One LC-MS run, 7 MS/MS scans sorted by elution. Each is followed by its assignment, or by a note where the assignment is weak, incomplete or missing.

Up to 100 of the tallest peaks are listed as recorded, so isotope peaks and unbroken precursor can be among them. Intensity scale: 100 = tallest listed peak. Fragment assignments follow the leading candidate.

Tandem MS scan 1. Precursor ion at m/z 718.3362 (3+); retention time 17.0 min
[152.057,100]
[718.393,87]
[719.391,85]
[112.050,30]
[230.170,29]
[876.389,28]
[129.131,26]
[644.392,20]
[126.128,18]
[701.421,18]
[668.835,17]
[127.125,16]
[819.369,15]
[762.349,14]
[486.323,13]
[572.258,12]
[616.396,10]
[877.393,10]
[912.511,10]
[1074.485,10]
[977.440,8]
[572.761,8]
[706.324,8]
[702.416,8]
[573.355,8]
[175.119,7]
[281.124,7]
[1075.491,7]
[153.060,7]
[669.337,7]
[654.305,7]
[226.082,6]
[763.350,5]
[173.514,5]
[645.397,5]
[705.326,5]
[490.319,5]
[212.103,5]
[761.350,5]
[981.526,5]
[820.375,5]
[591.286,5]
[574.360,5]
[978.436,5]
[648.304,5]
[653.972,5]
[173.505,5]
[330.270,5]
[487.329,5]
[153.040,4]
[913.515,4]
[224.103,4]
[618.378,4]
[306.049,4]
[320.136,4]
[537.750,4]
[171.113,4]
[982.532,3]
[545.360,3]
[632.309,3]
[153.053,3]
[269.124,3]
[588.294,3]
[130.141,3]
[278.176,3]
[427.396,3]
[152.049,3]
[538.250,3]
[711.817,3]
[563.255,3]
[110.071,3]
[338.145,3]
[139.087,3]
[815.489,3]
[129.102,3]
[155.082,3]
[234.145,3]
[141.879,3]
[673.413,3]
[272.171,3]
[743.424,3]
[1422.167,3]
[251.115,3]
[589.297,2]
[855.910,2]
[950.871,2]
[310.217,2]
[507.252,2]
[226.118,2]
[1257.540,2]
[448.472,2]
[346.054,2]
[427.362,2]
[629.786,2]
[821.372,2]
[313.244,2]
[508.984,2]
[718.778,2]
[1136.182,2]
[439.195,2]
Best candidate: no confident match
Precursor neutral mass: 2151.987 Da

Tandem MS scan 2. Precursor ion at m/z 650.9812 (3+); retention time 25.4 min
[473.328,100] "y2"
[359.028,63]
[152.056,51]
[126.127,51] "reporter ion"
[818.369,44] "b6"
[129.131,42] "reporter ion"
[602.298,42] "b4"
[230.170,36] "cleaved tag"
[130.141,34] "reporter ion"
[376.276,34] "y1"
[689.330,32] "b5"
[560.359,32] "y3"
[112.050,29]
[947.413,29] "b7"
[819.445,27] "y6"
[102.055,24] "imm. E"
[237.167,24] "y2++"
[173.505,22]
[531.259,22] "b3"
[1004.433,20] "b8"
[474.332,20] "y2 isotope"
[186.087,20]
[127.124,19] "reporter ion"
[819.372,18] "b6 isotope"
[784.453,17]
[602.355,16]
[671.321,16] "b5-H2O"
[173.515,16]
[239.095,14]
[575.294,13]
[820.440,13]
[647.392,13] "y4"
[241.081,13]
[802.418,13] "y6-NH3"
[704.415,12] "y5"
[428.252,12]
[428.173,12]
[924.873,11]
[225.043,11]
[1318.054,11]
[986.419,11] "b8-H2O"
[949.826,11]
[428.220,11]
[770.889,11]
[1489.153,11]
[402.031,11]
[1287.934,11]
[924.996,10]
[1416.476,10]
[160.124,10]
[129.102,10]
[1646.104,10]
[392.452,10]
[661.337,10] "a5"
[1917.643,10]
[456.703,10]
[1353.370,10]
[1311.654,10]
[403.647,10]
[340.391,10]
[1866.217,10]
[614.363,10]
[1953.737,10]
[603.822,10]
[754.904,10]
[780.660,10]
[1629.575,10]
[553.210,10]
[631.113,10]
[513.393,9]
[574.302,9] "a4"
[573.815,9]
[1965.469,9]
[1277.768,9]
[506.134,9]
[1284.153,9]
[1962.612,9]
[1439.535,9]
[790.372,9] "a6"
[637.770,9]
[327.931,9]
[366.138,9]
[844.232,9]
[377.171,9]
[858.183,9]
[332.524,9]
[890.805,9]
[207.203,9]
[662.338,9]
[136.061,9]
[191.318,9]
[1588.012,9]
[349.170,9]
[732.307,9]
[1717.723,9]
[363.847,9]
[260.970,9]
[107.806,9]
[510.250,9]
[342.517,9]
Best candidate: [TMT6plex]-GDEASEEGQN[Deamidated]GSSPK[TMT6plex] (high, 90%)
Chemical formula: C73[13C]8H129N19[15N]2O34
Monoisotopic mass: 1949.9220 Da
Precursor neutral mass: 1949.922 Da

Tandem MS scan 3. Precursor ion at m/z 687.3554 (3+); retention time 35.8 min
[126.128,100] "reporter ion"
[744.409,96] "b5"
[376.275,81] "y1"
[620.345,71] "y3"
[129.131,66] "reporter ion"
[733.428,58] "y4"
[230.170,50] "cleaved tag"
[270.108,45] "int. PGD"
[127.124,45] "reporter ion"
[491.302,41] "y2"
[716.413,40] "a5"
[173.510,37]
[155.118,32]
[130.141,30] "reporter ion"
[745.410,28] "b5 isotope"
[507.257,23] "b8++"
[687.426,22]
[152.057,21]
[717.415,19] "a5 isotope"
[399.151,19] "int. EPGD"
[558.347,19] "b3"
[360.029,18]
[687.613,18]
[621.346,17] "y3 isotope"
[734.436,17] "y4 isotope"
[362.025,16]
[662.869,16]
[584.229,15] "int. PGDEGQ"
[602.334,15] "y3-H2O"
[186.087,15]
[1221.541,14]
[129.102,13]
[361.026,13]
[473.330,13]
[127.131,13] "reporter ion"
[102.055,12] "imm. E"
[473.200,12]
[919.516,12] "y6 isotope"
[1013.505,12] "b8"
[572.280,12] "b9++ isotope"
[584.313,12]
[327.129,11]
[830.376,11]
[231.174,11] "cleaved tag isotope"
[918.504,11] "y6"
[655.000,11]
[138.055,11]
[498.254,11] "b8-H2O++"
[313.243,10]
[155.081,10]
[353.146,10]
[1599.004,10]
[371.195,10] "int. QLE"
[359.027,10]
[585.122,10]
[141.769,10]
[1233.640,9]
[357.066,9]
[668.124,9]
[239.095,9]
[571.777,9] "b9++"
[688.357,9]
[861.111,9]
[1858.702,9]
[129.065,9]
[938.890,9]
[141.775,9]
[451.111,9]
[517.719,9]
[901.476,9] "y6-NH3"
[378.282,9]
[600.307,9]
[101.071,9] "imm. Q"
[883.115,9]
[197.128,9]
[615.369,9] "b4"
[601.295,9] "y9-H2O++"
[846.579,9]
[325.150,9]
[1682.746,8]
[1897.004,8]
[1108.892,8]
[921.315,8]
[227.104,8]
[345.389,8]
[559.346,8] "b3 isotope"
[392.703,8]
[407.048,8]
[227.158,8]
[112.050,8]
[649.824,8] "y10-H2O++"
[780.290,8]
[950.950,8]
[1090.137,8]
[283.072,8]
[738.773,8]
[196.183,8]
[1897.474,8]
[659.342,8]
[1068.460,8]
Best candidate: K[TMT6plex]AEGEPGDEGQLEDK[TMT6plex] (very high, 98%)
Chemical formula: C81[13C]8H144N20[15N]2O33
Monoisotopic mass: 2059.0475 Da
Precursor neutral mass: 2059.044 Da

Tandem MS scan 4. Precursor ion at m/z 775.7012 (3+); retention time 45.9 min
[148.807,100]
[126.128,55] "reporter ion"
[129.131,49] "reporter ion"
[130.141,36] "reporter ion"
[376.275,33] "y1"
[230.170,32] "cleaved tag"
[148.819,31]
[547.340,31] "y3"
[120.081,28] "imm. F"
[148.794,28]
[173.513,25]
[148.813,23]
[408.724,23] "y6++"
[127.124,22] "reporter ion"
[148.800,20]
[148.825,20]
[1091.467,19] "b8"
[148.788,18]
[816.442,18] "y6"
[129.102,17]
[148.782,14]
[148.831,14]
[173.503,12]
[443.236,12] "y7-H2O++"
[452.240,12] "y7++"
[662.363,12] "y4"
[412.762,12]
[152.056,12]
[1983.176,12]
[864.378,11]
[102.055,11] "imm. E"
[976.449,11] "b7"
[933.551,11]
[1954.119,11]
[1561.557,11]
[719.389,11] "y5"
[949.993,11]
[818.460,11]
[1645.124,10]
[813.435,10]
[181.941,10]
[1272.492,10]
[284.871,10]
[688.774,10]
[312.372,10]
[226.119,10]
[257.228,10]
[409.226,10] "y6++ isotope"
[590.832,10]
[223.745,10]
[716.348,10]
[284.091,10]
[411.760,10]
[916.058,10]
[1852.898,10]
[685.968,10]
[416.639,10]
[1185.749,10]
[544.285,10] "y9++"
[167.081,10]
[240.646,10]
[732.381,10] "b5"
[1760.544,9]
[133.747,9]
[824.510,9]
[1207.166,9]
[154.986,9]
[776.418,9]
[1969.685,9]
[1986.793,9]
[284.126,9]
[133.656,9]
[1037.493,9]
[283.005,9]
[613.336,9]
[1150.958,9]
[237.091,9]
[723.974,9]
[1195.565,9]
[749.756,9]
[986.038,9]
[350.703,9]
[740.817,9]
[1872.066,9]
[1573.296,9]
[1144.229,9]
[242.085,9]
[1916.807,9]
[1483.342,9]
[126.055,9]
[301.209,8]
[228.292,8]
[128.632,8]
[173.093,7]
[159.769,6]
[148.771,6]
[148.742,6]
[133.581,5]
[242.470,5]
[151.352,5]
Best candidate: [TMT6plex]-EGNTTEDDFPSSPGN[Deamidated]GNK[TMT6plex] (very high, 99%)
Chemical formula: C91[13C]8H151N23[15N]2O39
Monoisotopic mass: 2324.0810 Da
Precursor neutral mass: 2324.082 Da

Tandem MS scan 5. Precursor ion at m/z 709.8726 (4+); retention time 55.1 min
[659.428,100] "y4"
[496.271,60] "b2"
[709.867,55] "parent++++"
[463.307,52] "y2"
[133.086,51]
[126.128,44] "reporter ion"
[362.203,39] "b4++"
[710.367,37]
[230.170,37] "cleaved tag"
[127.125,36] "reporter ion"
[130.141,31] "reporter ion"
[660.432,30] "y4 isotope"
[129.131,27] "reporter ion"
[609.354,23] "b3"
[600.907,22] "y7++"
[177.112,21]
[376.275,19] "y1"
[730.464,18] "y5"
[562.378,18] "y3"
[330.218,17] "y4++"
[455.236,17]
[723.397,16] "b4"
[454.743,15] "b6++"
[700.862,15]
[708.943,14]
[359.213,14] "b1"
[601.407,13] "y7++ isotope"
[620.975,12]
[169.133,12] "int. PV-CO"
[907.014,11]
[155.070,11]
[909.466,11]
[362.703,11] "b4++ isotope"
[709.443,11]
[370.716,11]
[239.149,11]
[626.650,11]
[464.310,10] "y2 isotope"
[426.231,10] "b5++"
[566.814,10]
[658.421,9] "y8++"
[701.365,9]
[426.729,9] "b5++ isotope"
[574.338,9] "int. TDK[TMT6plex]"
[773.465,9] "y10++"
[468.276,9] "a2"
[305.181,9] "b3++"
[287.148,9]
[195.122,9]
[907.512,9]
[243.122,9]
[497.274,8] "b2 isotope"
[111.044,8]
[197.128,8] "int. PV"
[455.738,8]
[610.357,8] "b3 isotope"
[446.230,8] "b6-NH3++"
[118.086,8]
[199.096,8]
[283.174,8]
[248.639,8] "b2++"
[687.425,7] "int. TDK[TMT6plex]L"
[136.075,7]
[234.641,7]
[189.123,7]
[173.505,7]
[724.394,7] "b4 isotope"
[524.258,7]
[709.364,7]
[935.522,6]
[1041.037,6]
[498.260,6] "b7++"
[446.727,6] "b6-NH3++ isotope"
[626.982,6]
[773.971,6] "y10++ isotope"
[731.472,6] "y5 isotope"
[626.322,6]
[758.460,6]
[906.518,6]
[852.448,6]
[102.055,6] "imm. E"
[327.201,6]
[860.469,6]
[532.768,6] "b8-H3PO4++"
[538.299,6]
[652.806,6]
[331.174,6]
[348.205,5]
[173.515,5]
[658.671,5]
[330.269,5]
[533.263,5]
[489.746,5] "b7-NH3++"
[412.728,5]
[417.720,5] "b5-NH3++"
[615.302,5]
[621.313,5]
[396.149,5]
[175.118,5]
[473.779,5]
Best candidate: [TMT6plex]-EHLNQGSS[Phospho]Q[Deamidated]ETDK[TMT6plex]LAPVSK[TMT6plex] (moderate, 75%); alternatively [TMT6plex]-EHLNQ[Deamidated]GSS[Phospho]QETDK[TMT6plex]LAPVSK[TMT6plex] (very low, 10%); alternatively [TMT6plex]-EHLNQGSS[Phospho]QETDK[TMT6plex]LAPVSK[TMT6plex] isolated at M+1 (very low, 5%)
Deamidation and a 13C precursor both add about 1 Da.
Precursor neutral mass: 2835.461 Da

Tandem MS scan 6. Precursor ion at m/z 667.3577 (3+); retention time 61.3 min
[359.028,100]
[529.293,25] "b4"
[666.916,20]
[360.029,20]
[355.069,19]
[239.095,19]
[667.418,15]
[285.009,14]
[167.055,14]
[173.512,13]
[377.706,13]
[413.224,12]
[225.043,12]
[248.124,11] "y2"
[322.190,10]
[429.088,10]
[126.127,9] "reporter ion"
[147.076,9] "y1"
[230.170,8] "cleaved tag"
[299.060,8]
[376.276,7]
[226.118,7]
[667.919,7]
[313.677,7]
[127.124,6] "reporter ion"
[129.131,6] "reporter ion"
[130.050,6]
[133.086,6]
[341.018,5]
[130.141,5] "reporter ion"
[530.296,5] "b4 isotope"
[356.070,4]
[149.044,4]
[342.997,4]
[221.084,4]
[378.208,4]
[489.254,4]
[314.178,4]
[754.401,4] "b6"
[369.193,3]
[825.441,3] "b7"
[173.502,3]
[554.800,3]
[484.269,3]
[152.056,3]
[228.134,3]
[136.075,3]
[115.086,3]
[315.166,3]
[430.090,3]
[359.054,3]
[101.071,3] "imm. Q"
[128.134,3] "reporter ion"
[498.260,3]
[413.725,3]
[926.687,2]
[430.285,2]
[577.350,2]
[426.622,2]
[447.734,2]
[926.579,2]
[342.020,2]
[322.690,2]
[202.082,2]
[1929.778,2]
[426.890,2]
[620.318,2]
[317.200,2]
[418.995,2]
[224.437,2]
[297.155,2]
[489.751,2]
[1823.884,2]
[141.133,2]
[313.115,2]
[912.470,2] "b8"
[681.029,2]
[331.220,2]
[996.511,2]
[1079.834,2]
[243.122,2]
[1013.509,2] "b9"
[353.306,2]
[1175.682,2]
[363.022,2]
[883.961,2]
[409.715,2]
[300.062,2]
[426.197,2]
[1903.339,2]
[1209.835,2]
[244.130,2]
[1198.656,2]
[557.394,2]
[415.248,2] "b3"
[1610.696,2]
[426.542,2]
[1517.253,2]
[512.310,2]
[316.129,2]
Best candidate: [TMT6plex]-GAGNPQASTLALQSNITQ (high, 90%)
Chemical formula: C81[13C]4H143N24[15N]O30
Monoisotopic mass: 1999.0537 Da
Precursor neutral mass: 1999.051 Da

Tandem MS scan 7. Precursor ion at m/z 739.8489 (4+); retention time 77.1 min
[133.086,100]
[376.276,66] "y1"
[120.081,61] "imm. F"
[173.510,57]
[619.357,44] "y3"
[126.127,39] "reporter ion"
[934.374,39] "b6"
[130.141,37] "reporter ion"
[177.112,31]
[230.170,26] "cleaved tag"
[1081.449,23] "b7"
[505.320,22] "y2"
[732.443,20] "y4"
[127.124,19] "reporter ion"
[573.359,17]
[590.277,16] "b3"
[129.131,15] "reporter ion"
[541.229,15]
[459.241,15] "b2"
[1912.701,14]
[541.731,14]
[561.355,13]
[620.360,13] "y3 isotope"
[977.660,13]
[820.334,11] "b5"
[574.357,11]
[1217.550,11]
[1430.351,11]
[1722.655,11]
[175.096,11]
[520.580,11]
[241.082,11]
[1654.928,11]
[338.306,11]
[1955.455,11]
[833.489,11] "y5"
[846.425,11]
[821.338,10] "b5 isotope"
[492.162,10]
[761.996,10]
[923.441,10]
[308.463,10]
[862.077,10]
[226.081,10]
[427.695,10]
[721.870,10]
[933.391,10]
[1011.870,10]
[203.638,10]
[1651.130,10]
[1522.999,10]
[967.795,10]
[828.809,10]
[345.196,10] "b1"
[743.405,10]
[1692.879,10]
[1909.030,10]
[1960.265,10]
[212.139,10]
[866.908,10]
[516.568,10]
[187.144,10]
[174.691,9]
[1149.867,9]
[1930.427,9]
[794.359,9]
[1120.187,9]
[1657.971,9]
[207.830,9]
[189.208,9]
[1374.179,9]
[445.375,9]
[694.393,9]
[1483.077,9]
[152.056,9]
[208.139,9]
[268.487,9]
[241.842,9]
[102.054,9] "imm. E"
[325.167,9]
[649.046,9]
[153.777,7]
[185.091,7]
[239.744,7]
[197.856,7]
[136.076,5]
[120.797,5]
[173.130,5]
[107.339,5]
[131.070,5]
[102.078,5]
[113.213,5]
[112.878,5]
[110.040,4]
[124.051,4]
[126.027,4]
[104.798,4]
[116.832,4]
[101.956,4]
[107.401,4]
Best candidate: [TMT6plex]-DNMN[Deamidated]DNFLEGEEENELTLNEK[TMT6plex] (high, 85%); alternatively [TMT6plex]-DNMNDN[Deamidated]FLEGEEENELTLNEK[TMT6plex] (very low, 10%)
Same sequence; the site is what is uncertain.
Chemical formula: C118[13C]8H196N28[15N]2O49S
Monoisotopic mass: 2955.3697 Da
Precursor neutral mass: 2955.366 Da

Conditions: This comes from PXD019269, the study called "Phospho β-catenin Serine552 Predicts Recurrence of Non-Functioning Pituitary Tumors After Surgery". Sample origin: Homo sapiens. SDS lysis of frozen tumour tissue, pooling per subgroup, trypsin digestion, TMT 4-plex labelling, basic pH RP fractionation into 12 fractions, TiO2 phosphopeptide enrichment; nanoLC-MS/MS on Orbitrap Fusion/Velos, HCD, data-dependent. Conditions of this sample: material: pituitary tumour tissue; clinical group: non-functioning pituitary tumour; extract: TiO2 phosphopeptide enrichment; tmt channels: non-invasive/non-recurrent (126), invasive (127, 129), recurrent (130); fraction: bRPLC fraction 3. For digestion, trypsin was used. Tandem mass spectra were obtained by HCD.